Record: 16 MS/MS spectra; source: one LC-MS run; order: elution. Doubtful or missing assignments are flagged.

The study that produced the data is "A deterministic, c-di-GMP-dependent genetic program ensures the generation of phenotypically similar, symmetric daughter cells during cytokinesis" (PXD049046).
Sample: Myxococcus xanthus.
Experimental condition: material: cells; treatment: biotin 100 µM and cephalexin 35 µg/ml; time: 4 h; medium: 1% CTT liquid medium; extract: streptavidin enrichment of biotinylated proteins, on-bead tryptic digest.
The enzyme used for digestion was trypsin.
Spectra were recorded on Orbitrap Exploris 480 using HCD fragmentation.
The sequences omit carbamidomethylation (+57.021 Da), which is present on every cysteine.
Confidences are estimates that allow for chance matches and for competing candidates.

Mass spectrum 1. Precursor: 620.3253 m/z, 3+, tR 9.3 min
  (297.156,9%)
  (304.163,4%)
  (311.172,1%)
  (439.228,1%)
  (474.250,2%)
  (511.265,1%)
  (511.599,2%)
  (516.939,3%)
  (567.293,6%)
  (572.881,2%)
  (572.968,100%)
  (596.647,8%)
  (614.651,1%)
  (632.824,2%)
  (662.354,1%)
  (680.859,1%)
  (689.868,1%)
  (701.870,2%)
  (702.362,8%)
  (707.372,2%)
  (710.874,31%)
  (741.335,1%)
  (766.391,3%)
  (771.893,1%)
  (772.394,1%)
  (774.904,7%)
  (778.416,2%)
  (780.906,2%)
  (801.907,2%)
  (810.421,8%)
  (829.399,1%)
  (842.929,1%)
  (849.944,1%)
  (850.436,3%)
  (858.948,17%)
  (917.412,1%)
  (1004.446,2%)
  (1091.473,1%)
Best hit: AAPAQPAGPRPNAAREER (90%)
Source protein: Dihydrolipoyllysine-residue succinyltransferase component of 2-oxoglutarate dehydrogenase complex (sucB, Q1CZK2)
Peak annotations:
y16+++: 572.968
y13++: 710.874
y16++: 858.948
int PAQ: 297.156
y15++: 810.421
y13-NH3++: 702.362
y17+++: 596.647
y14++: 774.904
y2: 304.163
y16-NH3++: 850.436
y14-NH3++: 766.391
b16++: 778.416
y13-H2O++: 701.870
y15-NH3++: 801.907
y16-H2O++: 849.944
b17++: 842.929
b4: 311.172
b5: 439.228
y12++: 662.354
p-NH3+++: 614.651

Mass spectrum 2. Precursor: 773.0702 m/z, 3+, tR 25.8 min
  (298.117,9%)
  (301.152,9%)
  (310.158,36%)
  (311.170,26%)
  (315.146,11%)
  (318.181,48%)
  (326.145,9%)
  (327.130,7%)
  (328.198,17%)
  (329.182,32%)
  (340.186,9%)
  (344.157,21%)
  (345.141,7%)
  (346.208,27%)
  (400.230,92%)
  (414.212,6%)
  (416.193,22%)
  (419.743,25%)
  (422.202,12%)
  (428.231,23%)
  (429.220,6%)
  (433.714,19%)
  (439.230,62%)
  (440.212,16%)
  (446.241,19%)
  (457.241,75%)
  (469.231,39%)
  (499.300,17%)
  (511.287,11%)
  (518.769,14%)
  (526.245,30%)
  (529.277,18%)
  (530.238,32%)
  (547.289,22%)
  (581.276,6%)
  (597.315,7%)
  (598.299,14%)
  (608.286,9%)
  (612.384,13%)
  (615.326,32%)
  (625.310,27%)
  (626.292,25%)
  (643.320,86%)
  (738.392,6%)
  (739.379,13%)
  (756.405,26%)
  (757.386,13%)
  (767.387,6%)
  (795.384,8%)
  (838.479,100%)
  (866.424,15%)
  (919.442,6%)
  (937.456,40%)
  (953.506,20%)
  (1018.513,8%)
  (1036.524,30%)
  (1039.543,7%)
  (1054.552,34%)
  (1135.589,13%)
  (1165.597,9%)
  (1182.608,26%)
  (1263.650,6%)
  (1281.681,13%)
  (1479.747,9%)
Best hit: GGGK[Biotin]PTAAAVVQTDPELVPQR (50%)
Peak annotations:
y7: 838.479
y3: 400.230
b9: 937.456
b9++: 469.231
y9: 1054.552
int VQT: 329.182
b10: 1036.524
b4: 526.245
y10: 1182.608
int VQT-H2O: 311.170
y7++: 419.743
y8: 953.506
b8++: 433.714
y4: 499.300
b8: 866.424
b10++: 518.769
b11: 1135.589
y5: 612.384
y11: 1281.681
int PTAAAV: 511.287
int PEL: 340.186
b7: 795.384
b10-H2O: 1018.513
int QTD: 345.141
int QTD-H2O: 327.130
b9-H2O: 919.442
a7: 767.387
b12: 1263.650

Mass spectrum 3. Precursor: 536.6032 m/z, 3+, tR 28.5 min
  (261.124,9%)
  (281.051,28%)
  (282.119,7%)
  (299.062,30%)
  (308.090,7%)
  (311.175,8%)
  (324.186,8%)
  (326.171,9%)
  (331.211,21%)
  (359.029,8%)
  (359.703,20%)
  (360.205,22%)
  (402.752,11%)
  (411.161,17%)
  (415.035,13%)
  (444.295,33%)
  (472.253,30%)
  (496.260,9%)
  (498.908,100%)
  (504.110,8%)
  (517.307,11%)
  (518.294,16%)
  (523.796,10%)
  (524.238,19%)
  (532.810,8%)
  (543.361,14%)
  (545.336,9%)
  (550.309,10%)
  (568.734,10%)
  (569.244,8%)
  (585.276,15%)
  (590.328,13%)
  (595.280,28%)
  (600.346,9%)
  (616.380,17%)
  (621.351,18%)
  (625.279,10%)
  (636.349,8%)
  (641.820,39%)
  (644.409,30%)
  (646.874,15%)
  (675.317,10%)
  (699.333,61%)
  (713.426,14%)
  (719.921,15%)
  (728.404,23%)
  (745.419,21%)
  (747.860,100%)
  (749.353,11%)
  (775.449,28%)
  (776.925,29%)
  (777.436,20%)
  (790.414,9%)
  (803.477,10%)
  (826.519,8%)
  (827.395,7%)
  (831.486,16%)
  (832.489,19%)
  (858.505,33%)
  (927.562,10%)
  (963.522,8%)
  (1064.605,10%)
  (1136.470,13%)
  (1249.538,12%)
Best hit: LPDLGEGVMEGELVK plus a sodium ion in place of a proton (+21.982 Da), site not determined (90%)
Peak annotations:
y14++: 747.860
y14+++: 498.908
y13++: 699.333
y12++: 641.820
y11++: 585.276
b12: 1249.538
b3: 326.171
y7: 827.395

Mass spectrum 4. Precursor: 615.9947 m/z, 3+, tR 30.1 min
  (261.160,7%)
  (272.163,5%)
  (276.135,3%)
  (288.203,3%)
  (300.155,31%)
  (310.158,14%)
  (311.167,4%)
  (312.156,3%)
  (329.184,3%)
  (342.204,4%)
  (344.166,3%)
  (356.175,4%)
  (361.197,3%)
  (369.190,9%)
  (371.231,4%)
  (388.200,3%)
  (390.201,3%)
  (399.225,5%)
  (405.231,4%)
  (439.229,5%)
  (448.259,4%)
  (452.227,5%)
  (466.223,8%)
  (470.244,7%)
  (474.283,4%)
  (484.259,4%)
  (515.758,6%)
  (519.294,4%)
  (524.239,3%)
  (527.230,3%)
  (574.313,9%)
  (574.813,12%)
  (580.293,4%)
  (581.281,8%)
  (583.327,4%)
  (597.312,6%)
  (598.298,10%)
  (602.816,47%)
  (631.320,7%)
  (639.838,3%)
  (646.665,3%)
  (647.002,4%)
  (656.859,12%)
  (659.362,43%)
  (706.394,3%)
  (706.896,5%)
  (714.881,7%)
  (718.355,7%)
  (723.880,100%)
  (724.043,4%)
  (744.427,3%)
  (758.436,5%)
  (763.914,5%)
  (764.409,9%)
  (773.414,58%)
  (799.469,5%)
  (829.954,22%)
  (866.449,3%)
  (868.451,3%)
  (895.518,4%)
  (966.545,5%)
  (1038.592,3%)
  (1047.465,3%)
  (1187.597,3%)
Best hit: GELVEIGGGFRVPEVMR with an M+1 precursor (99%)
Source protein: L-seryl-tRNA(Sec) selenium transferase (selA, A0AAE6G055)
Peak annotations:
y13++: 723.880
y14++: 773.414
y11++: 602.816
y12++: 659.362
b3: 300.155
y15++: 829.954
y10++ M+1: 574.813
y10++: 574.313
y14-H2O++: 764.409
y5: 631.320
y13-H2O++: 714.881
b4: 399.225
a3: 272.163
int ELV: 342.204
a4: 371.231
y3: 405.231
y11-NH3: 1187.597
int GFR: 361.197
y3-NH3: 388.200

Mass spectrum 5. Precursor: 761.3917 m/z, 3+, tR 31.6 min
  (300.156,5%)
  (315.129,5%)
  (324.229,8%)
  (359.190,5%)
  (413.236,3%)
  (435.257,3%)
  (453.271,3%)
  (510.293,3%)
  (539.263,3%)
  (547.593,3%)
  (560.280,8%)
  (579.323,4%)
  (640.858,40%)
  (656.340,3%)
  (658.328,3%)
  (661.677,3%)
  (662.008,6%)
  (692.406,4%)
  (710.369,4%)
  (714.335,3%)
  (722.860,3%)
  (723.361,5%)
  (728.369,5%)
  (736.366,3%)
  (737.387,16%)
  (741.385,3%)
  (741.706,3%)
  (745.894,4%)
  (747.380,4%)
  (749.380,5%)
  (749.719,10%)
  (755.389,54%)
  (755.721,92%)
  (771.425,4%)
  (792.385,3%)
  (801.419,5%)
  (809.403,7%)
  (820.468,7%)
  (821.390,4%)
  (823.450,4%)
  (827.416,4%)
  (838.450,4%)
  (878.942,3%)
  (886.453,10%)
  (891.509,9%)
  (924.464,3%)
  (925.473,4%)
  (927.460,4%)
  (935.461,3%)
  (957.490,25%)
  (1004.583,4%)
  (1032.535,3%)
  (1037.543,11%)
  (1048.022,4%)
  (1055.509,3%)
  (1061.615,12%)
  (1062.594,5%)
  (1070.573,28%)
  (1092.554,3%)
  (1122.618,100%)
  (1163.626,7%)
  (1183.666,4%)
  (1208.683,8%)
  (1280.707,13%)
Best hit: VAEILVENGRPVEFGQALFR with a calcium ion in place of two protons (+37.947 Da); the site is not settled (30%)
Peak annotations:
p-NH3+++: 755.721
p-H2O+++: 755.389
y13-NH3++: 737.387
b10++: 560.280
y10: 1163.626
y17+++ M+1: 662.008
y19+++: 728.369
b13++ M+1: 723.361
b3: 300.156
y18-NH3++: 1048.022
y7: 838.450
y13++: 745.894
y17+++: 661.677
y16++: 935.461
y15++: 878.942
b4: 413.236
b13-NH3++: 714.335
b7: 792.385
b13++: 722.860
b17++: 924.464
b12++: 658.328

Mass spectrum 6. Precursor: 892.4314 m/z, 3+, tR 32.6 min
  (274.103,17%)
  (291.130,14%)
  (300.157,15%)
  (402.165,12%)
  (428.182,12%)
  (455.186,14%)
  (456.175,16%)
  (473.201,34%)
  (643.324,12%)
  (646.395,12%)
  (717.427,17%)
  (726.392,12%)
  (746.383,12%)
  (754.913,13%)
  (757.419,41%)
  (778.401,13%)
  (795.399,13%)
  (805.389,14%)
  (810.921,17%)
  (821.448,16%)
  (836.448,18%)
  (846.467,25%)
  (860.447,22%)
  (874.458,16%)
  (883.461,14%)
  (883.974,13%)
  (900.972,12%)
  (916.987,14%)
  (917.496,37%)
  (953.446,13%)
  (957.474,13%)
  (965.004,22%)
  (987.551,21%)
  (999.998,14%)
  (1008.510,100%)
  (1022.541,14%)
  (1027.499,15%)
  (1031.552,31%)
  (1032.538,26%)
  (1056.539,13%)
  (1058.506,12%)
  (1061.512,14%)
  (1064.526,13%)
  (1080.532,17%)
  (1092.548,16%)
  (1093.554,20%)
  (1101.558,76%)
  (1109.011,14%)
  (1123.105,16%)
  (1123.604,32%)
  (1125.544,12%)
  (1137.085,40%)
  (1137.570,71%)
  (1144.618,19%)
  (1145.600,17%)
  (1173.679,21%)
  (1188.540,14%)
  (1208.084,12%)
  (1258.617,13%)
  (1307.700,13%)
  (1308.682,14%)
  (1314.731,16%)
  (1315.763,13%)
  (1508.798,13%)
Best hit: SADQAWSEQYGHGLLNAEASLASLR with an M+1 precursor (99%)
Peak annotations:
y19++: 1008.510
y20++: 1101.558
y21++: 1137.085
y9: 917.496
b5: 473.201
y10: 1031.552
y8: 846.467
y18++: 965.004
y11: 1144.618
y16++: 836.448
y7: 717.427
b3: 274.103
y13: 1314.731
b5-NH3: 456.175
y20-H2O++: 1092.548
y19-NH3++: 999.998
b5-H2O: 455.186
y15++: 754.913
y23++: 1258.617
y15: 1508.798
y6: 646.395
y14++: 726.392
b4: 402.165

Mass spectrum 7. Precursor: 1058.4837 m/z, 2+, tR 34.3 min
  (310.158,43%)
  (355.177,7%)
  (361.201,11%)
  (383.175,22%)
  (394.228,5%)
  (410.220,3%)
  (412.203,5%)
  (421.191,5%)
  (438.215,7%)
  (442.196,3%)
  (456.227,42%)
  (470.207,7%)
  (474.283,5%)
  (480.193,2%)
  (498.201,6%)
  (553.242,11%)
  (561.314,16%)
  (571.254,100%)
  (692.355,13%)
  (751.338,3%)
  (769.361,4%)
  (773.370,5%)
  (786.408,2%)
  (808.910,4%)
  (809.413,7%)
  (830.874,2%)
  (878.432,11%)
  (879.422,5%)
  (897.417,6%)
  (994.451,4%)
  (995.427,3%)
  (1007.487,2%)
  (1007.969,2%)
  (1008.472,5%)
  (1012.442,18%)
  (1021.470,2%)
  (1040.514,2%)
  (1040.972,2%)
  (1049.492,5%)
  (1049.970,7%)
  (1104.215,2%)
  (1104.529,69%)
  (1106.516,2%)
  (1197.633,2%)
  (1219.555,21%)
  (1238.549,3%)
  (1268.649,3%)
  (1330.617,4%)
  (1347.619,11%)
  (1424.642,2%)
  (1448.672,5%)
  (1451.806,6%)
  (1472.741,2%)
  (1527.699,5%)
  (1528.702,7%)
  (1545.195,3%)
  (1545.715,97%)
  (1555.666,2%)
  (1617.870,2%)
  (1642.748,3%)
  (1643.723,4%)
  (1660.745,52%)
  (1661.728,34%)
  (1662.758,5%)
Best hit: TK[Biotin]DPTQDPEWMSLWR (90%)
Peak annotations:
b3: 571.254
y12: 1545.715
y8: 1104.529
y13: 1660.745
b2: 456.227
y9: 1219.555
b7: 1012.442
y4: 561.314
y5: 692.355
y6: 878.432
y10: 1347.619
y2: 361.201
b3-H2O: 553.242
b2-H2O: 438.215
int K[Biotin]D: 470.207
y12-NH3: 1528.702
p-NH3++: 1049.970
b6: 897.417
y14++ M+1: 1008.472
p-H2O++: 1049.492
y11: 1448.672
y12-H2O: 1527.699
y3: 474.283
y12++: 773.370
b5: 769.361
y13-NH3: 1643.723
y13-H2O: 1642.748
b9: 1238.549
int DPTQ: 442.196
b7-NH3: 995.427
b5-H2O: 751.338
y7: 1007.487
y14++: 1007.969
y13++: 830.874
b11: 1555.666

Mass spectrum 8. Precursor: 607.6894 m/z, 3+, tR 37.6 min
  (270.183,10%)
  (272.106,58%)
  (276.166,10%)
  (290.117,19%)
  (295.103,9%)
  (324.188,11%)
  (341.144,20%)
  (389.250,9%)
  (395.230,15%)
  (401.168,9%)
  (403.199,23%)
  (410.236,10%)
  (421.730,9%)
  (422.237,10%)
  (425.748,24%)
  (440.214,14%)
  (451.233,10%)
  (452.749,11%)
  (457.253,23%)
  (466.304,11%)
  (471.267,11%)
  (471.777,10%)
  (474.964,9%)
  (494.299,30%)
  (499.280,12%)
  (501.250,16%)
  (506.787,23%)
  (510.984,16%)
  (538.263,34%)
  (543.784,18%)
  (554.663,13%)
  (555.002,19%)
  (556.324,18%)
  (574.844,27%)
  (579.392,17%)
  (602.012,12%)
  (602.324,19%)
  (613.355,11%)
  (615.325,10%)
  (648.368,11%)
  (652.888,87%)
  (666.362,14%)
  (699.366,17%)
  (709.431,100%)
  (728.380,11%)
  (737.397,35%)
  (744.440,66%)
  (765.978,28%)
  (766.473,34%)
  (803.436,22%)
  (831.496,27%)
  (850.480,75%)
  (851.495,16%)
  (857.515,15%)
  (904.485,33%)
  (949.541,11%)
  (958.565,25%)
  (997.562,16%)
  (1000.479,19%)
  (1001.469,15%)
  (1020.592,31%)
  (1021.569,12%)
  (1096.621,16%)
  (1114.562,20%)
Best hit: GTMLLGVKAVIAKSFER with an M+1 precursor (99%)
Peak annotations:
y13++: 709.431
y12++: 652.888
y7: 850.480
b3-H2O: 272.106
y6: 737.397
y14++ M+1: 766.473
y4: 538.263
y9: 1020.592
y14++: 765.978
y15++: 831.496
y10++: 574.844
y7++: 425.748
b4: 403.199
y15+++ M+1: 555.002
b3: 290.117
y14+++: 510.984
y5: 666.362
y15+++: 554.663
y8: 949.541
y3: 451.233
int LGV: 270.183

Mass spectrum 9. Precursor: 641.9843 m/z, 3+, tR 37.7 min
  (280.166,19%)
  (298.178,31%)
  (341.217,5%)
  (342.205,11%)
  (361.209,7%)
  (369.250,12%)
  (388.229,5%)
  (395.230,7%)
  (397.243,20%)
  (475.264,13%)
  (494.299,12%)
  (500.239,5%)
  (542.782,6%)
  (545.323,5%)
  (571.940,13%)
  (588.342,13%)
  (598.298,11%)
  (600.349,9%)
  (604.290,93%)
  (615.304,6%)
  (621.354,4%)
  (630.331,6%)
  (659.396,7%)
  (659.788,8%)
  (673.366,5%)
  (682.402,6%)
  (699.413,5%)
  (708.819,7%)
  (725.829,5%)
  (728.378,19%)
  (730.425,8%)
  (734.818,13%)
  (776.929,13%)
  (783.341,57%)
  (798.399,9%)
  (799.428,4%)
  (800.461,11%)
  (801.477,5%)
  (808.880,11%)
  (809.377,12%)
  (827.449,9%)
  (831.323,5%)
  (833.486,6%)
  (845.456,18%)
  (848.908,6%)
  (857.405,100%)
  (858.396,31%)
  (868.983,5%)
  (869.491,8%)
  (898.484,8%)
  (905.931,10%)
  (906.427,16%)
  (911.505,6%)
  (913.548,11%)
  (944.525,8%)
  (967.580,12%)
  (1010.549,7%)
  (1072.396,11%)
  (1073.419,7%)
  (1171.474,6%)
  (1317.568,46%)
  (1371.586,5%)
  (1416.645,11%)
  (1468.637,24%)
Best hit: IPPTVVPFLEDMSDDVK, carrying a sodium ion in place of a proton (+21.982 Da) at an undetermined site (40%)
Peak annotations:
y15++: 857.405
y16+++: 604.290
y11: 1317.568
int PTV: 298.178
int PTVV: 397.243
int PTV-H2O: 280.166
y16++ M+1: 906.427
y15+++: 571.940
y14++ M+1: 809.377
int PPTVV: 494.299
y14++: 808.880
y12: 1416.645
y16++: 905.931
y12++: 708.819
int PPTV: 395.230
y3: 361.209
b8-H2O: 833.486
y7: 831.323

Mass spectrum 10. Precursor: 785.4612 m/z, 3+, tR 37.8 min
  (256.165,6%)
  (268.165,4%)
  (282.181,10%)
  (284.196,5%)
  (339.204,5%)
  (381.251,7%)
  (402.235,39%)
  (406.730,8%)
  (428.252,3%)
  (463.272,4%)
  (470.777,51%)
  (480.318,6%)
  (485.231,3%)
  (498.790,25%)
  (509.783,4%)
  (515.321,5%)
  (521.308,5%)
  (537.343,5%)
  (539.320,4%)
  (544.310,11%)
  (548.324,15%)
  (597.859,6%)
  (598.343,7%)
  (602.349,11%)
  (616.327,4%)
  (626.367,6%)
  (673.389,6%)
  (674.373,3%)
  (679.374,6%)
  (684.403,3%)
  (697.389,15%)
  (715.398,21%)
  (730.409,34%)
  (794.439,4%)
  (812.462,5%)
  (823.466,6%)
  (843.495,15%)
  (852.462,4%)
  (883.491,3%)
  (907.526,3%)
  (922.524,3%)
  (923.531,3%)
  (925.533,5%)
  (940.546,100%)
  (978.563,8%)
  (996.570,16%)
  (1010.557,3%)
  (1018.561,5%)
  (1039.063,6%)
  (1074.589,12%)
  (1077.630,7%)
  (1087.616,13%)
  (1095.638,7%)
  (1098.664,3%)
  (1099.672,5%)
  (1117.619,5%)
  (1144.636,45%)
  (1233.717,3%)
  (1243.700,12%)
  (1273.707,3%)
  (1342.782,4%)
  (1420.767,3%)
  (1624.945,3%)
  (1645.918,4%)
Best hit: VLAGTSTVPIAVVGFPLGASLPSAK with an M+2 precursor (99%)
Source protein: Deoxyribose-phosphate aldolase (deoC, A0A7Y4IIG1)
Peak annotations:
y10: 940.546
y10++: 470.777
y12: 1144.636
y4: 402.235
y8: 730.409
y9: 843.495
y11: 1087.616
y13: 1243.700
y11++: 544.310
y6: 602.349
int PIA: 282.181
int VPIA: 381.251
y7: 673.389
int PIAVV: 480.318
int VVG: 256.165
y5: 515.321
int PLGA: 339.204
b3: 284.196
int PIAVVG: 537.343
int PLG: 268.165
int PLGASL: 539.320
y14: 1342.782

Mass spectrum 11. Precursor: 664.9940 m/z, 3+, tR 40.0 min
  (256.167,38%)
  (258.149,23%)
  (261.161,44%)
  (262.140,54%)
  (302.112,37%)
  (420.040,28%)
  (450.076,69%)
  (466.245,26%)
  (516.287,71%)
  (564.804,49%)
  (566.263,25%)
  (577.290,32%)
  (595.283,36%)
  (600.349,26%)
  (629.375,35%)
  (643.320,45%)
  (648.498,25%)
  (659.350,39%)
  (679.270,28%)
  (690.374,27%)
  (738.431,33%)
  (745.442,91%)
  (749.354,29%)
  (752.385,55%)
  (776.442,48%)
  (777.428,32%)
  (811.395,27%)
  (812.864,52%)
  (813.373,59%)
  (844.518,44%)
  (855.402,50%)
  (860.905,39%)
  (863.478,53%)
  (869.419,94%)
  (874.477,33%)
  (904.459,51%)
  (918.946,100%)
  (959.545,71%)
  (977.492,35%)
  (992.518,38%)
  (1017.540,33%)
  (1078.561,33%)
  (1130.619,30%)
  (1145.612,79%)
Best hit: GVVLQDTLETYYDLVDK plus a sodium ion in place of a proton (+21.982 Da), site not determined (40%)
Peak annotations:
y15++: 918.946
y14++: 869.419
y13++ M+1: 813.373
y6: 752.385
y2: 262.140
y13++: 812.864
y14-NH3++: 860.905
b3: 256.167
b9: 977.492

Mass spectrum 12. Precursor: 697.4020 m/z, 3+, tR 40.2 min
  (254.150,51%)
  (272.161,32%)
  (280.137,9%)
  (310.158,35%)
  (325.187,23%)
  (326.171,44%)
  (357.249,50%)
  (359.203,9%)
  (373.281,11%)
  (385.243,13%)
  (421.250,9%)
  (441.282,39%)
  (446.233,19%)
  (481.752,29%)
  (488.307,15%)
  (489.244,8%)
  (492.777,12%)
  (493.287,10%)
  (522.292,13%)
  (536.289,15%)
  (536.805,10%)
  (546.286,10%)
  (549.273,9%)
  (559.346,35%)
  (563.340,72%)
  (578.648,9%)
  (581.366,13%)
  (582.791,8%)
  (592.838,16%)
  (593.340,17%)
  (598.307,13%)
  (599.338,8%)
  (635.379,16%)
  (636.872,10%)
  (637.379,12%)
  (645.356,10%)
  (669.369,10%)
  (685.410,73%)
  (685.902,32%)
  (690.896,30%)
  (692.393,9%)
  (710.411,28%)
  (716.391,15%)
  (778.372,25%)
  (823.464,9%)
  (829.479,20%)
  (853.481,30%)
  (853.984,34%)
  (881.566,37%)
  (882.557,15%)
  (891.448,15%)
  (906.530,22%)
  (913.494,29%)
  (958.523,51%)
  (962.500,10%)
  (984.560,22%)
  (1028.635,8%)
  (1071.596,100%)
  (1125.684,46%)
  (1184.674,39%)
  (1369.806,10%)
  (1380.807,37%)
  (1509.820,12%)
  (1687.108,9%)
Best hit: LTGLPVEPVLSAK[Biotin]ADILK (90%)
Peak annotations:
y8: 1071.596
b3-H2O: 254.150
a4: 357.249
int PVE: 326.171
y9: 1184.674
y11: 1380.807
y5: 559.346
y14++ M+1: 853.984
b3: 272.161
y11++: 690.896
y14++: 853.481
b7: 710.411
y7: 984.560
b9: 906.530
y9++ M+1: 593.340
y9++: 592.838
int PVEPVL: 635.379
y4: 488.307
y8++: 536.289
int PVEPV: 522.292
b4: 385.243
b6: 581.366
y7++: 492.777
y12: 1509.820
y3: 373.281
b7-H2O: 692.393

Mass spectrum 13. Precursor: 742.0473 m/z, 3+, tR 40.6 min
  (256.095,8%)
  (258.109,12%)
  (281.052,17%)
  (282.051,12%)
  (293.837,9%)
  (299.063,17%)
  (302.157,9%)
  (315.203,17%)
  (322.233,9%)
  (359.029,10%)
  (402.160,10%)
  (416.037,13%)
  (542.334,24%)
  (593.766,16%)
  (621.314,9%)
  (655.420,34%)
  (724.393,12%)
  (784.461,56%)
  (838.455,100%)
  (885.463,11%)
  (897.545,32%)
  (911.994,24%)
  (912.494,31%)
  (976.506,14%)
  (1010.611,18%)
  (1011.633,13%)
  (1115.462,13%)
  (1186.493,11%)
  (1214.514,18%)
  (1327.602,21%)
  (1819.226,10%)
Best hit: GSEQFPFGGEGVLIELVQAPK and a sodium ion in place of a proton (+21.982 Da), position not fixed by the fragments (40%)
Peak annotations:
y16++: 838.455
y7: 784.461
y6: 655.420
y8: 897.545
y17++ M+1: 912.494
y17++: 911.994
y5: 542.334
b13: 1327.602
b12: 1214.514
y3: 315.203
b11: 1115.462
int EQ: 258.109
b4: 402.160
b3-H2O: 256.095

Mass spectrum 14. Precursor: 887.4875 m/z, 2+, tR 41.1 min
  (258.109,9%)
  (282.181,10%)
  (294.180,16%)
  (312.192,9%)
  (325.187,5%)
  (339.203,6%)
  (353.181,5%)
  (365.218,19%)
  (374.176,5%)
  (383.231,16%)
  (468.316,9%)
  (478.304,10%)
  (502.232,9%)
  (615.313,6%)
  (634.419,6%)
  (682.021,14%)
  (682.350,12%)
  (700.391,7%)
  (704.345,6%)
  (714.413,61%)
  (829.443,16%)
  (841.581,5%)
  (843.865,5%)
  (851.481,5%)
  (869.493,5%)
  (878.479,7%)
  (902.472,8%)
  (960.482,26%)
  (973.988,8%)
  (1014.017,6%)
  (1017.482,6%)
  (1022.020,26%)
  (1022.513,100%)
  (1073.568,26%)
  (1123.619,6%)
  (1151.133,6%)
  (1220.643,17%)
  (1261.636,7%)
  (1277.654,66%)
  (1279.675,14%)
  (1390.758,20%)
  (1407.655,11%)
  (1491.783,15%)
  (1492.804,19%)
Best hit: APLTIGFLMDPLETVR with an M+1 precursor (99%)
Source protein: Glutathione synthetase (gshB, A0A7Y4IKJ2)
Peak annotations:
y11: 1277.654
y6: 714.413
y9: 1073.568
y8: 960.482
y12: 1390.758
b4-H2O: 365.218
y10: 1220.643
int PLT-H2O: 294.180
b4: 383.231
y7: 829.443
y13: 1491.783
b5-H2O: 478.304
b3: 282.181
int PLT: 312.192
p-NH3++: 878.479
b7: 700.391
y15++: 851.481

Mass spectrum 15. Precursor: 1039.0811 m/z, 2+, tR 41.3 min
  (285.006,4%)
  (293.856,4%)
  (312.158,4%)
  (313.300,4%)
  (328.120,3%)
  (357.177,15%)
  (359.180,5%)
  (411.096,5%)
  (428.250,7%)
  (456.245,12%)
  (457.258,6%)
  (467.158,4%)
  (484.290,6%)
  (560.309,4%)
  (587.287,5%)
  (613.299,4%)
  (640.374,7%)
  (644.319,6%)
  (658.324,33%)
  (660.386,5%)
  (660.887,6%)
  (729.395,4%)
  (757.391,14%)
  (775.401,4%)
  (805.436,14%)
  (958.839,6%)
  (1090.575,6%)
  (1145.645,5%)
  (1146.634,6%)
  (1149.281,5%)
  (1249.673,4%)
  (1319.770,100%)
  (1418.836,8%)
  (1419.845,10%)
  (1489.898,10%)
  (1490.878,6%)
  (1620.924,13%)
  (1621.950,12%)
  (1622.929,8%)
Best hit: DLAGVMAVPQLVEIGVHSLK with an M+1 precursor (90%)
Peak annotations:
y12: 1319.770
b7: 658.324
b4: 357.177
b8: 757.391
y15: 1620.924
b5: 456.245
y13 M+1: 1419.845
y13: 1418.836
y6: 640.374
a5: 428.250
y4: 484.290
y12++ M+1: 660.887
b6: 587.287
y12++: 660.386
a8: 729.395

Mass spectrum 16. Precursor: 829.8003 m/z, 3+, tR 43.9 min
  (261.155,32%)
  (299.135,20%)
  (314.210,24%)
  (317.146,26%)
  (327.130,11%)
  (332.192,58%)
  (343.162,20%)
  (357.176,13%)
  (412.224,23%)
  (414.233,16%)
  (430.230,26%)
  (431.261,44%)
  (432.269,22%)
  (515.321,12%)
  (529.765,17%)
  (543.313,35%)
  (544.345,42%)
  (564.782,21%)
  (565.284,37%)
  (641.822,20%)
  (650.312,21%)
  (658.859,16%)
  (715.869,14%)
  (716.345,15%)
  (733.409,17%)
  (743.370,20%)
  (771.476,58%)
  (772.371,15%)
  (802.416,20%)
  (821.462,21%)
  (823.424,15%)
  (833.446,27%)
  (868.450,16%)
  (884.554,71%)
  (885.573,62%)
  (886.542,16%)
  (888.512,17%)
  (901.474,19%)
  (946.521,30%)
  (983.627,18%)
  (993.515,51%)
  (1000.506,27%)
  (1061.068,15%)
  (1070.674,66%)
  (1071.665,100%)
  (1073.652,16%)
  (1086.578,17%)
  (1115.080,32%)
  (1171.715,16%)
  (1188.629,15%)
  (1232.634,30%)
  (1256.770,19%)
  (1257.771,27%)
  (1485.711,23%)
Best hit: TQSLINDINETSVSVLNLIVANK with an M+2 precursor (80%) / TQSLINDIN[Deamidated]ETSVSVLNLIVANK with an M+1 precursor (10%)
Peak annotations (first sequence):
y8: 884.554
y3: 332.192
y7: 771.476
y4: 431.261
y5: 544.345
b5: 543.313
y2: 261.155
y12 M+1: 1257.771
b4: 430.230
b3: 317.146
b14-NH3: 1485.711
b4-H2O: 412.224
b3-H2O: 299.135
int IND: 343.162
y12: 1256.770
y9: 983.627
y4-NH3: 414.233
b8-NH3: 868.450
int INE: 357.176
a5: 515.321